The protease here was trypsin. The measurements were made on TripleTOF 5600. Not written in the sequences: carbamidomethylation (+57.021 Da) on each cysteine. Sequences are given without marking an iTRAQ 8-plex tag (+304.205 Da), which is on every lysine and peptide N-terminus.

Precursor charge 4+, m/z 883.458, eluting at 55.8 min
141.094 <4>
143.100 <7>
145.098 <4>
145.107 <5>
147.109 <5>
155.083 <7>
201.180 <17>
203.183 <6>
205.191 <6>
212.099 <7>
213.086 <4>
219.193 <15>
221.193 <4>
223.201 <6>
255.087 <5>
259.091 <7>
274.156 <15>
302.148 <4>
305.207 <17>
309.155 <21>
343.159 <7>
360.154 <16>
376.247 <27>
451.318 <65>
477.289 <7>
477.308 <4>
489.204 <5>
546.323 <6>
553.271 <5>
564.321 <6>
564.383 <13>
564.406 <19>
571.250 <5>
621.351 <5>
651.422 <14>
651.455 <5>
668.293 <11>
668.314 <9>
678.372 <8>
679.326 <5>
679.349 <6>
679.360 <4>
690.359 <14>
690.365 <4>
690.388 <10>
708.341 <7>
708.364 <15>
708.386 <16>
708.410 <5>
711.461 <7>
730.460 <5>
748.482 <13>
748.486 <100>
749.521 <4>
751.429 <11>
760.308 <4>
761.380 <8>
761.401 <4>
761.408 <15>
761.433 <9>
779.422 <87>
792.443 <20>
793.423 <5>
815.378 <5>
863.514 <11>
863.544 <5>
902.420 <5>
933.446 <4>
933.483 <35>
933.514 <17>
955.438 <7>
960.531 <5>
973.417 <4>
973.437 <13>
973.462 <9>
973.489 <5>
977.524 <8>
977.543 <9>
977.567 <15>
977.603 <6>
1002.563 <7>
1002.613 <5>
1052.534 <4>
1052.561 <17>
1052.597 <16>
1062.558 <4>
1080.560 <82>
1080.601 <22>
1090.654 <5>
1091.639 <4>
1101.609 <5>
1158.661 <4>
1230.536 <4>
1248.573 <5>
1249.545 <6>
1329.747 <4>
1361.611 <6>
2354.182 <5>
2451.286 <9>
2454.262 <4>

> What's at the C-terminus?
K, that is, lysine.

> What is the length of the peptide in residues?
Number of residues: 29.

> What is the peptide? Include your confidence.
ATSGSAPGFPPNPFDFSAMSGLLNDPSIK
Reliability: confident

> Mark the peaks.
* 451.32 = y1
* 564.41 = y2
* 651.42 = y3
* 748.49 = y4
* 863.51 = y5
* 977.57 = y6
* 1090.65 = y7
* 2354.18 = y19
* 2451.29 = y20
* 376.25 = b1
* 477.29 = b2
* 564.32 = b3
* 621.35 = b4
* 708.39 = b5
* 779.42 = b6
* 933.48 = b8
* 1080.56 = b9
* 960.53 = y6-NH3
* 1329.75 = y10-H2O
* 546.32 = b3-H2O
* 690.37 = b5-H2O
* 761.41 = b6-H2O
* 1062.56 = b9-H2O
* 751.43 = a6
* 1052.56 = a9
* 155.08 = internal PG
* 213.09 = internal DP
* 302.15 = internal PGF
* 309.16 = internal PPN
* 343.16 = internal LND
* 360.15 = internal PFD
* 571.25 = internal PNPFD

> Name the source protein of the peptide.
NmrA-like domain-containing protein (Ahy_A10g047787, A0A445B3J9), residues 613 to 641; number of other genes with the same peptide: 2.

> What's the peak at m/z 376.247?
The peak at m/z 376.247 is assigned to b1, which represents the first residue (A), charge 1+.

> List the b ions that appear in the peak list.
b1, b2, b3, b4, b5, b6, b8 and b9.